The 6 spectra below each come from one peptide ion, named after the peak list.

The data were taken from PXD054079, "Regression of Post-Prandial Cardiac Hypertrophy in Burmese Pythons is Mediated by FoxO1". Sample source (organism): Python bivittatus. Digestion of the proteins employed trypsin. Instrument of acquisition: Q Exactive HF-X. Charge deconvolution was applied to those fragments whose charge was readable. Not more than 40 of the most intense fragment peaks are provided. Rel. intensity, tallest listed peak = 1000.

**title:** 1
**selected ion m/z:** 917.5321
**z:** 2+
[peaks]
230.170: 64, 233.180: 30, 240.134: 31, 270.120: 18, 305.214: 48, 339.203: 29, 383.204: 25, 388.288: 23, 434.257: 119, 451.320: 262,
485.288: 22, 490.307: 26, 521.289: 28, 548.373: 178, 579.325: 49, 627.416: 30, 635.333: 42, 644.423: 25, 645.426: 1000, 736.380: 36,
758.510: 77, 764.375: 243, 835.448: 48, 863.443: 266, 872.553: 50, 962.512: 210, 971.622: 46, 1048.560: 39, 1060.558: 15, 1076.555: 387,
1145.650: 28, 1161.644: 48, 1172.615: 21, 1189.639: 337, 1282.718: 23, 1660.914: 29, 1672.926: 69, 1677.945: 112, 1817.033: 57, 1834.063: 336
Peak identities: y1 +K[+304.2071] = 451.320, y2 +P = 548.373, y3 +P = 645.426, y4 +L = 758.510, y5 +N = 872.553, y6 +V = 971.622, b1 +[+304.2071]-E = 434.257, b2 +S = 521.289, b3 +N = 635.333, b4 +E = 764.375, b5 +V = 863.443, b6 +V = 962.512, b7 +N = 1076.555, b8 +L = 1189.639, y3-H2O = 627.416, b8-NH3 = 1172.615, a4 = 736.380, a5 = 835.448, a7 = 1048.560, a8 = 1161.644, prec = 1834.063, whole tag = 305.214
Assignment: [+304.2071]-ESNEVVNLPPK[+304.2071]
Estimated probability: 99%
Calculated monoisotopic mass: 1833.0493 Da | Order not fixed by the main ion series: none

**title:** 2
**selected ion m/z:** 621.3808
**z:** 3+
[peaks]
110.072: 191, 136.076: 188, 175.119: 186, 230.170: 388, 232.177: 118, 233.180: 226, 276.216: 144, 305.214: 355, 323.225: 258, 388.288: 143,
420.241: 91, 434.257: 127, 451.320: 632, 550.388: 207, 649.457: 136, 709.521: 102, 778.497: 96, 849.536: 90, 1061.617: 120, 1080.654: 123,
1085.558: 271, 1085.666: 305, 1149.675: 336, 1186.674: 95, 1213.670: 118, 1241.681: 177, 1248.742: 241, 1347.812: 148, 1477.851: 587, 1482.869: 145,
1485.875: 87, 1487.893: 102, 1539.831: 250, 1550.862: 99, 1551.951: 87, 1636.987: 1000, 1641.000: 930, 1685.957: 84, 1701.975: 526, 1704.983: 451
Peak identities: y1 +K[+304.2071] = 451.320, y2 +V = 550.388, y3 +V = 649.457, y4 +E = 778.497, y5 +A = 849.536, b5 = 1213.670, y7-CH4SO = 1061.617, b5-CH4SO = 1149.675, b6-CH4SO = 1248.742, b7-CH4SO = 1347.812, a1 = 709.521, whole tag = 305.214
Assignment: [+304.2071]-K[+304.2071]M[+15.9949]EAEVVK[+304.2071]
Estimated probability: 90%
Calculated monoisotopic mass: 1861.1165 Da | Order not fixed by the main ion series: K1-E3

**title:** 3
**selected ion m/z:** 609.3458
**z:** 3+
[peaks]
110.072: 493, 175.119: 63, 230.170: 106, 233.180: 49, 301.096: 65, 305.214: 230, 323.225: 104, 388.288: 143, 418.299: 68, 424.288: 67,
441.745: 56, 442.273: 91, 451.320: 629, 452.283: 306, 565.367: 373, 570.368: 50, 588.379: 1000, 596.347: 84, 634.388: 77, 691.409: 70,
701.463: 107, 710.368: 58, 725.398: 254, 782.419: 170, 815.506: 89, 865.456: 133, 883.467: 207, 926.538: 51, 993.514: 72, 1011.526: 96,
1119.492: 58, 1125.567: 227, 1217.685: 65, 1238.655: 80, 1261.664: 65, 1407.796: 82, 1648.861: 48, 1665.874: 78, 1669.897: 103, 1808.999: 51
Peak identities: y1 +K[+304.2071] = 451.320, y2 +H = 588.379, y3 +I = 701.463, y4 +N = 815.506, y8 = 1261.664, b1 +[+304.2071]-F = 452.283, b2 +I = 565.367, b3 +C[+57.0215] = 725.398, b4 +G = 782.419, b5 +T = 883.467, b6 +Q = 1011.526, b7 +N = 1125.567, b8 +I = 1238.655, y2-H2O = 570.368, y5-NH3 = 926.538, b5-H2O = 865.456, b6-H2O = 993.514, a1 = 424.288, immonium H = 110.072, whole tag = 305.214
Assignment: [+304.2071]-FIC[+57.0215]GTQNIHK[+304.2071]
Estimated probability: 99%
Calculated monoisotopic mass: 1825.0166 Da | Order not fixed by the main ion series: none

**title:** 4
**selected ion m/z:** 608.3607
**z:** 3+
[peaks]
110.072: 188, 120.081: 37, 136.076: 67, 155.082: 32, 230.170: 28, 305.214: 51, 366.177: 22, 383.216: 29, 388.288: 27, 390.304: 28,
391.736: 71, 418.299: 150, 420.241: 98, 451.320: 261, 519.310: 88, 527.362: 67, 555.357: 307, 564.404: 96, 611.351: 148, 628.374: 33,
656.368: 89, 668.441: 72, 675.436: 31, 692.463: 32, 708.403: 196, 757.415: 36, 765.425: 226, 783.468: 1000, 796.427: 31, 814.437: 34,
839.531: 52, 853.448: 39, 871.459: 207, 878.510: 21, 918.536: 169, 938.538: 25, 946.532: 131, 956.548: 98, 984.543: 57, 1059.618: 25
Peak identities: y1 +K[+304.2071] = 451.320, y2 +L = 564.404, y3 +Q = 692.463, y4 +F = 839.531, b1 +[+304.2071]-D = 420.241, b2 +V = 519.310, b3 +H = 656.368, b4 +T = 757.415, b5 +G = 814.437, b6 +G = 871.459, b7 +I = 984.543, y3-NH3 = 675.436, b5-H2O = 796.427, b6-H2O = 853.448, a3 = 628.374, a7 = 956.548, immonium H = 110.072, immonium F = 120.081, whole tag = 305.214
Assignment: [+304.2071]-DVHTGGIFQLK[+304.2071]
Estimated probability: 99%
Calculated monoisotopic mass: 1822.0598 Da | Order not fixed by the main ion series: none

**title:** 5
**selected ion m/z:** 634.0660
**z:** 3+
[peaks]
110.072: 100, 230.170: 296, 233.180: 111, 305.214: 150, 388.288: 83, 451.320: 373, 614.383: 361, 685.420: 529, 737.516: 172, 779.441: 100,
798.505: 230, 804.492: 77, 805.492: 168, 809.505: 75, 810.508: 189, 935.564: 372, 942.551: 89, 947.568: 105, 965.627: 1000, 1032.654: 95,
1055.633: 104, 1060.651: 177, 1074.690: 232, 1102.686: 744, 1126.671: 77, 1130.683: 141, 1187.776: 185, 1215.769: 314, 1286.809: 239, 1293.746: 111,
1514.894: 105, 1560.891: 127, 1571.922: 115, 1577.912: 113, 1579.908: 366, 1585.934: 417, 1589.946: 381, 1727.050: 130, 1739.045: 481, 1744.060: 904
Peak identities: y1 +K[+304.2071] = 451.320, y2 +Y = 614.383, y3 +A = 685.420, y4 +L = 798.505, y5 +H = 935.564, b1 +[+304.2071]-K[+304.2071] = 737.516, b3 +LD = 965.627, b4 +H = 1102.686, b5 +L = 1215.769, b6 +A = 1286.809, a4 = 1074.690, a5 = 1187.776, immonium H = 110.072, whole tag = 305.214
Assignment: [+304.2071]-K[+304.2071]LDHLAYK[+304.2071]
Estimated probability: 99%
Calculated monoisotopic mass: 1899.1764 Da | Order not fixed by the main ion series: L2-D3

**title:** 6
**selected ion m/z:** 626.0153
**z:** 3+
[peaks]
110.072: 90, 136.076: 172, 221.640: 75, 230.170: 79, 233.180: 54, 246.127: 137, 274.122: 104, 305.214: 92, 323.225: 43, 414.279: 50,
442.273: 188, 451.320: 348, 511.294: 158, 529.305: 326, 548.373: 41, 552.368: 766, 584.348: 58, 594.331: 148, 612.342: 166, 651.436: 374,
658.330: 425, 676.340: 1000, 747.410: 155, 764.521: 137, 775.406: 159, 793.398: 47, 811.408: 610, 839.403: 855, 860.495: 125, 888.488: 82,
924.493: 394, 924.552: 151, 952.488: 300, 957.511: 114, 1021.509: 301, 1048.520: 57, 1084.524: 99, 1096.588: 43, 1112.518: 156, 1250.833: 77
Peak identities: y1 +K[+304.2071] = 451.320, y2 +T = 552.368, y3 +V = 651.436, y4 +L = 764.521, y5 +C[+57.0215] = 924.552, b1 +[+304.2071]-H = 442.273, b1++ = 221.640, b2 +S = 529.305, b3 +M[+15.9949] = 676.340, b4 +Y = 839.403, b5 +I = 952.488, b6 +C[+57.0215] = 1112.518, b2-H2O = 511.294, b3-CH4SO = 612.342, b3-H2O = 658.330, b4-CH4SO = 775.406, b5-CH4SO = 888.488, b6-CH4SO = 1048.520, a1 = 414.279, a4 = 811.408, a5 = 924.493, a6 = 1084.524, int IC[+57.0215]-CO = 246.127, int IC[+57.0215] = 274.122, immonium H = 110.072, immonium Y = 136.076, whole tag = 305.214
Assignment: [+304.2071]-HSM[+15.9949]YIC[+57.0215]LVTK[+304.2071]
Estimated probability: 99%
Calculated monoisotopic mass: 1875.0244 Da | Order not fixed by the main ion series: none